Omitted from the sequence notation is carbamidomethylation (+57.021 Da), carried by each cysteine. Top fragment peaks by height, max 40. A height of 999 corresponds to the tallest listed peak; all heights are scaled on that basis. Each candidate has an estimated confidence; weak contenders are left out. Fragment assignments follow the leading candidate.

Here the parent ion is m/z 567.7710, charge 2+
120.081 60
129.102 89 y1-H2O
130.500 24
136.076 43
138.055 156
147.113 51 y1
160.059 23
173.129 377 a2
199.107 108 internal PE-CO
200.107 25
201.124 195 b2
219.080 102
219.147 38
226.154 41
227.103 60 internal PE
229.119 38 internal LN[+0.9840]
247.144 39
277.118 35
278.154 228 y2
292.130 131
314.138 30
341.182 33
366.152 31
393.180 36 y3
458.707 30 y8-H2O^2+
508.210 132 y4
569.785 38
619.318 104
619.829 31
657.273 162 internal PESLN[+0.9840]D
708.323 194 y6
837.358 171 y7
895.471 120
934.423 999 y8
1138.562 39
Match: SIPESLN[+0.9840]DMK
Confidence in the match: 0.99
Competing matches: none
Modifications: deamidation on N7; Elemental formula: C47H79N11O19S; Theoretical neutral mass: 1133.5274 Da; Mass error: +0.0 ppm; Matched intensity: 72%; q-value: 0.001; From protein: Leucine-rich repeat-containing protein 47-like (LOC113495731, A0A7E5VQ37); Location: 102-111; Neutral mass: 1133.527 Da

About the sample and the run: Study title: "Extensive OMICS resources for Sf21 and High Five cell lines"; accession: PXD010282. The study covers Spodoptera frugiperda and Trichoplusia ni. The sample: strain: High Five; material: cells; extract: tryptic peptides, high pH reversed-phase prefractionated; method: MaxQuant Andromeda peak list, HCD FTMS. Protein digestion was performed with trypsin. Fragment peaks have been charge-reduced to 1+ wherever their charge could be determined.